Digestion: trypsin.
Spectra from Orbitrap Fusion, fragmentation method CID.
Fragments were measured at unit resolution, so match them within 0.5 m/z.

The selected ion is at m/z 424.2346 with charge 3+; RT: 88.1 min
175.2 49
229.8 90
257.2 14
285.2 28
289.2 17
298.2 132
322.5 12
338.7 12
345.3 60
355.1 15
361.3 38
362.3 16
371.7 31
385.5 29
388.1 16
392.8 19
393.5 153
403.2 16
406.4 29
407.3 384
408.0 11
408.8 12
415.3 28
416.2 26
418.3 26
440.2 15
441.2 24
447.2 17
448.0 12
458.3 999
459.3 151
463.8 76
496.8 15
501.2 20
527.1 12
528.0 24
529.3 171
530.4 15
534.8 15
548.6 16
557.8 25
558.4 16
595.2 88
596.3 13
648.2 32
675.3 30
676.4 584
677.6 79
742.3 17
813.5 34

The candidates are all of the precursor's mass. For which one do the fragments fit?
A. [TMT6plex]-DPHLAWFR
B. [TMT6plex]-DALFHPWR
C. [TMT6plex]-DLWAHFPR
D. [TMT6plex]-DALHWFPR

[TMT6plex]-DALFHPWR, candidate B. Matched b and y ions: 6 for A, 16 for B, 7 for C and 8 for D.

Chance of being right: 99%
Peak labels:
| m/z | ion |
|---|---|
| 175.2 | y1 |
| 361.3 | y2 |
| 458.3 | y3 |
| 229.8 | y3^2 |
| 595.2 | y4 |
| 298.2 | y4^2 |
| 371.7 | y5^2 |
| 463.8 | y7^2 |
| 345.3 | b1 |
| 529.3 | b3 |
| 676.4 | b4 |
| 813.5 | b5 |
| 407.3 | b5^2 |
| 441.2 | y3-NH3 |
| 418.3 | prec-H2O^3 |
| 459.3 | y3 13C |
| 530.4 | b3 13C |
| 596.3 | y4 13C |